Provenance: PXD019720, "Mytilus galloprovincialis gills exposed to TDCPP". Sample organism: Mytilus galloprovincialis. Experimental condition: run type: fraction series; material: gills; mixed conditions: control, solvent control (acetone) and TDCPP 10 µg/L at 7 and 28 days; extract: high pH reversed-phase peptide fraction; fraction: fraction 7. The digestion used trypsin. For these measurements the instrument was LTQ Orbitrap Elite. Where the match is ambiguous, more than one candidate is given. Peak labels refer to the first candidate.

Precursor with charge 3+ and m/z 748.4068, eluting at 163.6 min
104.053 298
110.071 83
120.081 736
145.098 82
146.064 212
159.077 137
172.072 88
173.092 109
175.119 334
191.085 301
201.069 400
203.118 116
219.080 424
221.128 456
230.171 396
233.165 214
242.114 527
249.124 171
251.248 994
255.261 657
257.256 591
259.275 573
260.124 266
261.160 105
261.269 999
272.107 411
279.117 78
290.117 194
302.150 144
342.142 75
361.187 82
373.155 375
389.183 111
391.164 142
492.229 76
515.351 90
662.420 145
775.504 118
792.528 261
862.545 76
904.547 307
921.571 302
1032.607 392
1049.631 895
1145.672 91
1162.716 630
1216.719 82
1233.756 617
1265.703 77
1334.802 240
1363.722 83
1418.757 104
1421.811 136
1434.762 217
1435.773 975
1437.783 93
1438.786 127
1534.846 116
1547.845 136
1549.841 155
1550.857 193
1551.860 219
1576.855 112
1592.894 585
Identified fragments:
y1	175.119
y4	792.528
y5	921.571
y6	1049.631
y7	1162.716
y8	1233.756
y9	1334.802
y12	1592.894
b2	219.080
b3	290.117
b4	391.164
y2-17	515.351
y3-17	662.420
y4-17	775.504
y5-17	904.547
y6-17	1032.607
y8-17	1216.719
b2-18	201.069
b3-18	272.107
b4-18	373.155
a2	191.085
internal AT-28	145.098
internal SA	159.077
internal GN	172.072
internal AT	173.092
internal TF-28	221.128
internal FI-28	233.165
internal SAT-18	242.114
internal TF	249.124
internal SAT	260.124
internal FI	261.160
imm. M	104.053
imm. F	120.081
cleaved tag	230.171
Putative IDs:
- MSATFIGNSTAIQELFK[+229.1629]R: 0.50
- MSATFIGNSTAIQEIFK[+229.1629]R: 0.50
Mass alone cannot separate the I and L versions.